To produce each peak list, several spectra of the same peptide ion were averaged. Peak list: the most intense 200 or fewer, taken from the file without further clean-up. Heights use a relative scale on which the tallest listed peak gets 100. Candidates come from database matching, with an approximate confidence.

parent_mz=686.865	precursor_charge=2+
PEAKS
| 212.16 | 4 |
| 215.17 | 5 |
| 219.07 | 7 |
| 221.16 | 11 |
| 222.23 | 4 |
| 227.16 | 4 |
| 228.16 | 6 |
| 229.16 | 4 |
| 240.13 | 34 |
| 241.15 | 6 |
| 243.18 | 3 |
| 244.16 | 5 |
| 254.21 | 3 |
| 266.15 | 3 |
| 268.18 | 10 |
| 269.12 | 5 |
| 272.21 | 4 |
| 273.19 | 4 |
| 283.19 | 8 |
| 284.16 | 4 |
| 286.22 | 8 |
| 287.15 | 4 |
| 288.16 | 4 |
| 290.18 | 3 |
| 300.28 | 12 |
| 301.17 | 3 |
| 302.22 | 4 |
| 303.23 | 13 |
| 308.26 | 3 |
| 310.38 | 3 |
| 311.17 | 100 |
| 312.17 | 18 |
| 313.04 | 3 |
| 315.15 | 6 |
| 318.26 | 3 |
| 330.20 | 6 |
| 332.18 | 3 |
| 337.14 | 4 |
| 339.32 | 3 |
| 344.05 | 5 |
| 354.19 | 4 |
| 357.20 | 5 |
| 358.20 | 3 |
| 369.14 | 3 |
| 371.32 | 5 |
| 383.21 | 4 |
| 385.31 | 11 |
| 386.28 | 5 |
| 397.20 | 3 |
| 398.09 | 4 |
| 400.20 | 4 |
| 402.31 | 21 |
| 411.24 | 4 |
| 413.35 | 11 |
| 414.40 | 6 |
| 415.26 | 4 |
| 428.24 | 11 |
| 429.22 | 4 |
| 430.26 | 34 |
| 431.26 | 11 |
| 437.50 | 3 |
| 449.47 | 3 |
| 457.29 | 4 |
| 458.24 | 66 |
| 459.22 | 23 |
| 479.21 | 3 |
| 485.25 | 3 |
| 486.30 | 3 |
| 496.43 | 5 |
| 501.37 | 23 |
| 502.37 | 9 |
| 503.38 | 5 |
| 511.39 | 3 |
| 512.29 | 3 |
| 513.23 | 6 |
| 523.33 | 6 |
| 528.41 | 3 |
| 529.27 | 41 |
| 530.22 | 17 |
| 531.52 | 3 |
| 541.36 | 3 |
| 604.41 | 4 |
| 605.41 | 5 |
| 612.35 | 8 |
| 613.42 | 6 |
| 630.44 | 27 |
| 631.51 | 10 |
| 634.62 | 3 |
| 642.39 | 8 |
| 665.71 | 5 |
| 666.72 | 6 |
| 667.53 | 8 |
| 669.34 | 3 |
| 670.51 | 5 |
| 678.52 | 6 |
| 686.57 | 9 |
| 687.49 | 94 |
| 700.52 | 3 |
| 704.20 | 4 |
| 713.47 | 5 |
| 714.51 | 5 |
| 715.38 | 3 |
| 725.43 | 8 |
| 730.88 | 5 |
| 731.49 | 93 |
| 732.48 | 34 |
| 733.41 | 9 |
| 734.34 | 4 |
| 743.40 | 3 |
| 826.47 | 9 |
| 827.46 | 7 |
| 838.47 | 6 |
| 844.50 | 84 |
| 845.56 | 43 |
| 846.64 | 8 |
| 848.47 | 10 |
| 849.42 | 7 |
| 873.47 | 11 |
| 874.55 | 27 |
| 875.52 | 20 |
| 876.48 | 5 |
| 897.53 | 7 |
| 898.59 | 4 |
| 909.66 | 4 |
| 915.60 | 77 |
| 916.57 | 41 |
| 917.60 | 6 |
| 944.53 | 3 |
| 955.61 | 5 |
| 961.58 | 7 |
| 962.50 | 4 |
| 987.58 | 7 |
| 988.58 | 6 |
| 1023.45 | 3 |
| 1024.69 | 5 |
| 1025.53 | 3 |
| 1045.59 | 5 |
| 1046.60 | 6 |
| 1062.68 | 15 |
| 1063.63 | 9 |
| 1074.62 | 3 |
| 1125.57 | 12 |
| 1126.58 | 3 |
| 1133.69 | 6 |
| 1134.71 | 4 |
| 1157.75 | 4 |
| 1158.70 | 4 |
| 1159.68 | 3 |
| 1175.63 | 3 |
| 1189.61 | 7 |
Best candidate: Q(pyro)QAFALTEVVQR (firm, 99%)
Chemical formula: C61H97N17O19 | Theoretical neutral mass: 1371.7147 Da | Backbone bonds with an ion: 9 of 11 | Source protein: Chromosome partition protein MukB (mukB, P22523) | Residues: 955-966 | Taxon: Escherichia coli
Annotation: 303.23 -> y2; 402.31 -> y3; 501.37 -> y4; 630.44 -> y5; 731.49 -> y6; 844.50 -> y7; 915.60 -> y8; 1062.68 -> y9; 1133.69 -> y10; 240.13 -> b2; 311.17 -> b3; 458.24 -> b4; 529.27 -> b5; 642.39 -> b6; 743.40 -> b7; 286.22 -> y2-17; 385.31 -> y3-17; 612.35 -> y5-18; 713.47 -> y6-18; 897.53 -> y8-18; 1045.59 -> y9-17; 725.43 -> b7-18; 212.16 -> a2; 283.19 -> a3; 430.26 -> a4; 459.22 -> b4 isotope; 502.37 -> y4 isotope; 530.22 -> b5 isotope; 732.48 -> y6 isotope; 845.56 -> y7 isotope; 916.57 -> y8 isotope; 1063.63 -> y9 isotope; 1134.71 -> y10 isotope

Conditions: Sample organism: Escherichia coli. Precursor fragmentation: HCD. Expect fragment mass errors of up to 0.5 m/z.